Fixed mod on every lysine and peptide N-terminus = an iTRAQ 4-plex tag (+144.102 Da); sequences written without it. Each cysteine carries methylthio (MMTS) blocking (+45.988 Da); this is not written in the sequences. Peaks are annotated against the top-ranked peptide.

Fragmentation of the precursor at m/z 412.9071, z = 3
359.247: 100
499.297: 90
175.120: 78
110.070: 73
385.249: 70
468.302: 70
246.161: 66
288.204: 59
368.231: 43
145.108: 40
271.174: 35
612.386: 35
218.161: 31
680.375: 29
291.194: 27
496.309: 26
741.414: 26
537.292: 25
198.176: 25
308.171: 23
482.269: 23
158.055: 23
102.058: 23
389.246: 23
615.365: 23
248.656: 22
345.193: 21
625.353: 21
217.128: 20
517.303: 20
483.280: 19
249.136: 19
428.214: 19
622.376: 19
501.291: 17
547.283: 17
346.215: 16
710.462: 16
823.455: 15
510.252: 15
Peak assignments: {"y1 +R": 175.120, "y2 +L": 288.204, "y3 +P": 385.249, "y4 +N": 499.297, "y5 +I": 612.386, "y6 +E": 741.414, "b1 +T": 246.161, "b2 +L": 359.247, "b3 +H": 496.309, "b3^2": 248.656, "b4 +E": 625.353, "y2-NH3": 271.174, "y3-NH3": 368.231, "y4-NH3": 482.269, "a1": 218.161, "a3": 468.302, "imm H": 110.070}
Sequence: TLHEINPLR
Posterior probability: 0.99
Modified residues: only the fixed ones | Calculated mass: 1235.7108 Da | Share of listed intensity explained: 64% | Bonds covered: 8 of 8 | Protein: Ubiquinone biosynthesis O-methyltransferase (ubiG, A0A2W1KGJ6) | Position in protein: 27-35 | Organism: Acidithiobacillus ferrooxidans | Order not shown by the fragments: none

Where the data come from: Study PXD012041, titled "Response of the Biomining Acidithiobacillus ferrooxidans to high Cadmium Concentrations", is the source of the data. Origin (species): Acidithiobacillus ferrooxidans ATCC 53993. Recorded for this sample: strain: ATCC 53993; material: cells; itraq mix: control (114), adapted to 100 mM CdSO4 (115), 60 min shock in 75 mM CdSO4 (116). enzyme=trypsin. Data acquired on TripleTOF 5600.